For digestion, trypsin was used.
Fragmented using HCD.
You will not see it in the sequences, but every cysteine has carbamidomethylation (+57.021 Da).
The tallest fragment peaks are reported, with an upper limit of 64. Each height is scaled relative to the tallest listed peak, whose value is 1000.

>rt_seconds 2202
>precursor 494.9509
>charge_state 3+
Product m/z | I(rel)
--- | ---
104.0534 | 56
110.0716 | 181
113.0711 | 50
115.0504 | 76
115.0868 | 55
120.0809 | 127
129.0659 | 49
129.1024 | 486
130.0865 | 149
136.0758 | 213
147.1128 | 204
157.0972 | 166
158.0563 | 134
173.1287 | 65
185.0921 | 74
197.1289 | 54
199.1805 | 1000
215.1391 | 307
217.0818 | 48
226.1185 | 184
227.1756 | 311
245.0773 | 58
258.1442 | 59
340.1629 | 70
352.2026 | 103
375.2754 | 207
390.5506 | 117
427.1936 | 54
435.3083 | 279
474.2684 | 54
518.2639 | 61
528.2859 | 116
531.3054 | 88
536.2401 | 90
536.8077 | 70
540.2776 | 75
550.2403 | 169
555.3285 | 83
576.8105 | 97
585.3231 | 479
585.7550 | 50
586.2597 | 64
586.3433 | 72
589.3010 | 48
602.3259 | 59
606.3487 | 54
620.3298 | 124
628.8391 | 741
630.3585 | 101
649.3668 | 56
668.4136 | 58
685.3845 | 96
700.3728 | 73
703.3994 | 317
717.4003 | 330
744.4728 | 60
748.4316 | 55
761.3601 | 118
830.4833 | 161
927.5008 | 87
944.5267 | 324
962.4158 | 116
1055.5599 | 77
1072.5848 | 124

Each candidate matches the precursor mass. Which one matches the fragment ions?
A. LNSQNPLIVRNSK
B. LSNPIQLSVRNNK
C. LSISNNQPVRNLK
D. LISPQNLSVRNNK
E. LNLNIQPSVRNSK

The answer is D.

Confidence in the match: near certain
Peaks accounted for:
| m/z | ion |
|---|---|
| 199.1805 | a2 |
| 628.8391 | y11++ |
| 129.1024 | y1-H2O |
| 585.3231 | y10++ |
| 717.4003 | y6 |
| 944.5267 | y8 |
| 227.1756 | b2 |
| 147.1128 | y1 |
| 226.1185 | int(PQ) |
| 157.0972 | int(SP-CO) |
| 830.4833 | y7 |
| 130.0865 | y1-NH3 |
| 620.3298 | y11-NH3++ |
| 1072.5848 | y9 |
| 390.5506 | y10+++ |
| 528.2859 | y9-NH3++ |
| 576.8105 | y10-NH3++ |
| 685.3845 | y12++ |
| 531.3054 | y4 |
| 927.5008 | y8-NH3 |
| 1055.5599 | y9-NH3 |
| 540.2776 | int(PQNLS) |
| 185.0921 | int(SP) |
| 700.3728 | y6-NH3 |
| 340.1629 | int(PQN) |
| 748.4316 | b7-H2O |
| 427.1936 | int(SPQN) |